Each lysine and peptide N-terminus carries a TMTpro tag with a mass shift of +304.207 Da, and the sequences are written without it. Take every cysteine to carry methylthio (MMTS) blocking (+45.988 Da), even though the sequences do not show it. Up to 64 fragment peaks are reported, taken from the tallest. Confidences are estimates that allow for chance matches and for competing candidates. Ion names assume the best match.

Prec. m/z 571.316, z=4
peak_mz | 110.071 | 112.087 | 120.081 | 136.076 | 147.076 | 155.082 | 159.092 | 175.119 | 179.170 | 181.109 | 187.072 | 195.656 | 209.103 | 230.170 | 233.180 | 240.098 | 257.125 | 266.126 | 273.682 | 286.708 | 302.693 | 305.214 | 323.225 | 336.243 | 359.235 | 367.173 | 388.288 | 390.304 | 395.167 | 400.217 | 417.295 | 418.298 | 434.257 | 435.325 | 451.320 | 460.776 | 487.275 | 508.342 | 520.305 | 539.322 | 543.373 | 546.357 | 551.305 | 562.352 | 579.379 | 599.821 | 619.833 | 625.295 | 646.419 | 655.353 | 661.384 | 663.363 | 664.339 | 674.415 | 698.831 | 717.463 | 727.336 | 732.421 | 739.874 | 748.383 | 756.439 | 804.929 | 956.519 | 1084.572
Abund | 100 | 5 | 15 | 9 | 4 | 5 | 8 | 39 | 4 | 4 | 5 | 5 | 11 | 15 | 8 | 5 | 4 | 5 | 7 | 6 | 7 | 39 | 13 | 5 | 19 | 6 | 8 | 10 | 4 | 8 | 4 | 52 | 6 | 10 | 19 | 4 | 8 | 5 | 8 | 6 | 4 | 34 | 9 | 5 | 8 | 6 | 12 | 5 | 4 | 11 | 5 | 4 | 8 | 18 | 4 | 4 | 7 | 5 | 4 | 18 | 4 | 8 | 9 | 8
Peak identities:
175.119,y(1) +R
543.373,y(4) +VLR
487.275,y(8)++
551.305,y(9)++ +Q
619.833,y(10)++ +H
748.383,y(13)++ +GEA
804.929,y(14)++ +L
418.298,b(1) +L
546.357,b(2) +Q
674.415,b(3) +Q
756.439,y(6)-NH3
1084.572,y(9)-NH3
739.874,y(13)-NH3++
390.304,a(1)
646.419,a(3)
181.109,int. AH-CO
187.072,int. GE
209.103,int. AH
257.125,int. QQ
266.126,int. HQ
395.167,int. GEAH
110.071,immonium H
112.087,immonium R-NH3
305.214,whole tag
Peptide: LQQLGEAHQAETEVLRR, probability 0.99
Modifications: only the fixed ones; Elemental formula: C91[13C]7H165N29[15N]2O31; Calculated mass: 2281.2463 Da; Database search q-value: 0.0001; Organism: Homo sapiens; Neutral mass: 2281.235 Da; Stretches of unproven order: G5-A7, A10-E13, V14-R16

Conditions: The biological source of the sample is Homo sapiens. Recorded for this sample: strain: LNCaP; material: nuclear lysate. Proteins were subjected to digestion with trypsin. Instrument used: Orbitrap Exploris 480. Fragmentation used: HCD.